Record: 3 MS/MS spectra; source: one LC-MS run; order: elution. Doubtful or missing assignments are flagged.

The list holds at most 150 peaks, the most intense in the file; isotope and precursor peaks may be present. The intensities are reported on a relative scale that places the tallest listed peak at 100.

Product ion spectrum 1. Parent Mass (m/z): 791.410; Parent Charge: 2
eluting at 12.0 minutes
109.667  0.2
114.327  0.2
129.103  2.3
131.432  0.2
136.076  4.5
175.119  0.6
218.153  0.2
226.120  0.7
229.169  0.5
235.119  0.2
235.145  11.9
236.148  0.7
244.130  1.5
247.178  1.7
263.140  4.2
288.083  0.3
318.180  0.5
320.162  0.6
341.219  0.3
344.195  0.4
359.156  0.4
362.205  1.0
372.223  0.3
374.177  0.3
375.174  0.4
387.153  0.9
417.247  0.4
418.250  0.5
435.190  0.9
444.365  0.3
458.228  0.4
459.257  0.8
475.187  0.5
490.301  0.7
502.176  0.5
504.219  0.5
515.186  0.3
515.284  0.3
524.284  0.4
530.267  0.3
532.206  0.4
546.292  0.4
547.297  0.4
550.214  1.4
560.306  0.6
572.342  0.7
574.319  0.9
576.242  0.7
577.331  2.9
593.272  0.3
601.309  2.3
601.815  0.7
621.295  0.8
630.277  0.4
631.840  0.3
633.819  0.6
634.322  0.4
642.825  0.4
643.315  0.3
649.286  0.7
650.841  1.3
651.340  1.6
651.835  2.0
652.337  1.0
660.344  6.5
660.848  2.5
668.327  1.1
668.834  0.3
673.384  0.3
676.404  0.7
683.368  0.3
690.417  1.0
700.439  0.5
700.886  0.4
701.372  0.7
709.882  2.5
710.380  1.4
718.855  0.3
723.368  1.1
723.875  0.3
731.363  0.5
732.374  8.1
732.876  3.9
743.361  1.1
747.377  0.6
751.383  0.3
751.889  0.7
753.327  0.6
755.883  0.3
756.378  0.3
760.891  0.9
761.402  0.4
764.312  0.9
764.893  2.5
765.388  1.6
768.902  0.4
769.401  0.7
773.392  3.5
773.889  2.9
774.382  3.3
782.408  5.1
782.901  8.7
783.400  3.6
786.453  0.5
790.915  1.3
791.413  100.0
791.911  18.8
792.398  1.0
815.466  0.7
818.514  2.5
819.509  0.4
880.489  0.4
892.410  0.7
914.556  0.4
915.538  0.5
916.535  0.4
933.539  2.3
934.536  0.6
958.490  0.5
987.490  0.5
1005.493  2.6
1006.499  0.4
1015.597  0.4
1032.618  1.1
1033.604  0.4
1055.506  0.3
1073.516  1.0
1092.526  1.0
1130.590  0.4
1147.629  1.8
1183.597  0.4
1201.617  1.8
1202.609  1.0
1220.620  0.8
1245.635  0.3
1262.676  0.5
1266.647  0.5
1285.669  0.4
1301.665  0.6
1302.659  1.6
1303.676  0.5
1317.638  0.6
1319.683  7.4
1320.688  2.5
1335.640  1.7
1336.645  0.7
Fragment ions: nothing assigned
Putative peptide: unassigned

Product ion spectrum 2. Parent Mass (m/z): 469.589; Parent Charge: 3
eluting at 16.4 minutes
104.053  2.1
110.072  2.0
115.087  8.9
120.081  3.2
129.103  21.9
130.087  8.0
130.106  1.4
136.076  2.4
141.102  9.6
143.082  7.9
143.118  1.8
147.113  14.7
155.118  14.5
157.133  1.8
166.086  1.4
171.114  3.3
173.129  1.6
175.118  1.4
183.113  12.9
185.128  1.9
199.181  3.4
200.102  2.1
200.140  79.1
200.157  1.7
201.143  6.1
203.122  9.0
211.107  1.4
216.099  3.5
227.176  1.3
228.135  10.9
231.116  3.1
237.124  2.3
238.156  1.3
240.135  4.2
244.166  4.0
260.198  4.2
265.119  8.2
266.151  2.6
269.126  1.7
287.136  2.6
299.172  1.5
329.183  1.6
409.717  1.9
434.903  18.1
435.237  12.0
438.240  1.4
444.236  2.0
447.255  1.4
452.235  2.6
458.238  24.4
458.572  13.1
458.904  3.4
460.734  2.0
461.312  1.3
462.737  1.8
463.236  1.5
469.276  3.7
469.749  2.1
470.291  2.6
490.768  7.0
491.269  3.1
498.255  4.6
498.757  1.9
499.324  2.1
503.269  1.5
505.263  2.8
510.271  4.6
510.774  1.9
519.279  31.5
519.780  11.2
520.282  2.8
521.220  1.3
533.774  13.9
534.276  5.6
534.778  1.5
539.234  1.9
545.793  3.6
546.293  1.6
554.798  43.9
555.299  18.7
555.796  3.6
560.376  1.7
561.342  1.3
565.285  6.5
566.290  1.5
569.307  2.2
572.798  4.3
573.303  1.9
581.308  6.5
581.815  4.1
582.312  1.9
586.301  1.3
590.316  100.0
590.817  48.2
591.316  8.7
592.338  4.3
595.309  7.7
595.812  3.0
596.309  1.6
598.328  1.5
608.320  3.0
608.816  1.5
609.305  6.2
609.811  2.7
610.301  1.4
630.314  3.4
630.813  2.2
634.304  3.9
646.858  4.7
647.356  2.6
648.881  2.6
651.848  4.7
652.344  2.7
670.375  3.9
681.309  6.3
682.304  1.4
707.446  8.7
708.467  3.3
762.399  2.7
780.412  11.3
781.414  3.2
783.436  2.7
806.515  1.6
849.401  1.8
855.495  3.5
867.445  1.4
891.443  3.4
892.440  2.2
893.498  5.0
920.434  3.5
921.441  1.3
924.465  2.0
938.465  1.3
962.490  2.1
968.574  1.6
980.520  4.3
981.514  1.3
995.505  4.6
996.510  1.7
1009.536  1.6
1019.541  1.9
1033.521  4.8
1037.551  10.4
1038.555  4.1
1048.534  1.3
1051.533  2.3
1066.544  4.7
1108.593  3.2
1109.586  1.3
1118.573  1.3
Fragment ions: 554.798 y9^2+, 129.103 y1-H2O, 555.299 y9^2+ M+1, 147.113 y1, 130.087 y1-NH3, 995.505 y8, 498.255 y8^2+, 555.796 y9^2+ M+2, 545.793 y9-H2O^2+, 171.114 b2, 1108.593 y9, 136.076 imm(Y), 924.465 y7, 498.757 y8^2+ M+1, 462.737 y7^2+, 143.118 a2, 996.510 y8 M+1, 546.293 y9-H2O^2+ M+1, 299.172 b3, 463.236 y7^2+ M+1, 130.106 y1-H2O M+1
Putative peptide: LGQIADEIYEKK
Match confidence: 75%

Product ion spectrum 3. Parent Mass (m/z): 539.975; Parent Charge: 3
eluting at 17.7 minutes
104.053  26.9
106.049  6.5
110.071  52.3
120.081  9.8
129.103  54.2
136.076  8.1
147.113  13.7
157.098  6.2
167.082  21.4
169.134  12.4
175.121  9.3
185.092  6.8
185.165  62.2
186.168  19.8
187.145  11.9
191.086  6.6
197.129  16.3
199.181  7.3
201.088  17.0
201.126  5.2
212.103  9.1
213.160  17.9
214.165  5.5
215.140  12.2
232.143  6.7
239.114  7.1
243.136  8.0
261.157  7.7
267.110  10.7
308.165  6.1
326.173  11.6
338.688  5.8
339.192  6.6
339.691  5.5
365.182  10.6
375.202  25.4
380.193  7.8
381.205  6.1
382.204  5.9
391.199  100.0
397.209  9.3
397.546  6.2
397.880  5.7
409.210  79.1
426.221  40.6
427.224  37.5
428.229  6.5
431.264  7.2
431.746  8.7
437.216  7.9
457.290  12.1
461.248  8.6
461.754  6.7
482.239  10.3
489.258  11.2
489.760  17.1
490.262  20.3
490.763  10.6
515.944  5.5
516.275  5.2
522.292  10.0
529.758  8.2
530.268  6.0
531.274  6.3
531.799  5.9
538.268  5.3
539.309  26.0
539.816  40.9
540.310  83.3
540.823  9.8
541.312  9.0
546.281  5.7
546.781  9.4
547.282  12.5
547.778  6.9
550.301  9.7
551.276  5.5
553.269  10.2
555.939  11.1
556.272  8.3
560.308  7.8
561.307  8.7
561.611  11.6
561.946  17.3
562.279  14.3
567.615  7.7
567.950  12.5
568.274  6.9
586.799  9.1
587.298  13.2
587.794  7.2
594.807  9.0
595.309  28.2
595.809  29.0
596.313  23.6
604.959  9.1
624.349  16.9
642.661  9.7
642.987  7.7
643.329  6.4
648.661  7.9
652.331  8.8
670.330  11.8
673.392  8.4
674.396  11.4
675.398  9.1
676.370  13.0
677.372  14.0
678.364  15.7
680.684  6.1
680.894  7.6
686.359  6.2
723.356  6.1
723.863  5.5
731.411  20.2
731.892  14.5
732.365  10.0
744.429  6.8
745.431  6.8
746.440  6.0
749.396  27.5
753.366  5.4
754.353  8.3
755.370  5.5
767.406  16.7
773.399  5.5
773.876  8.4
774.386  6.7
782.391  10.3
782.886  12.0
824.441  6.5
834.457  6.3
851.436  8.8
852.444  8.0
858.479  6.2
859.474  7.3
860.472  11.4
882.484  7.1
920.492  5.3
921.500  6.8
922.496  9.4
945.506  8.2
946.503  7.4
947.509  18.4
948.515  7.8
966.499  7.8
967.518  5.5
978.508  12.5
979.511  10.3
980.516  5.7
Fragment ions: nothing assigned
Putative peptide: no peptide assigned
Some peaks fit a peptide that may have been co-isolated: MSNAIEGLNK, 2+, precursor 538.77. Ions: 147.113 y1, 261.157 y2, 431.264 y4, 560.308 y5, 673.392 y6, 744.429 y7, 945.506 y9

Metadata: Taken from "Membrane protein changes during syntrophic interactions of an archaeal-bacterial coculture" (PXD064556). Species listed for the study: Nitratidesulfovibrio vulgaris str. Hildenborough and Methanococcus maripaludis S2. The sample: treatment: monoculture; material: whole cells; medium: CCMA medium, anaerobic, 37 °C; time: stationary phase. Peptides were produced with trypsin as the protease. Instrument: Orbitrap Exploris 480 (fragmentation by HCD).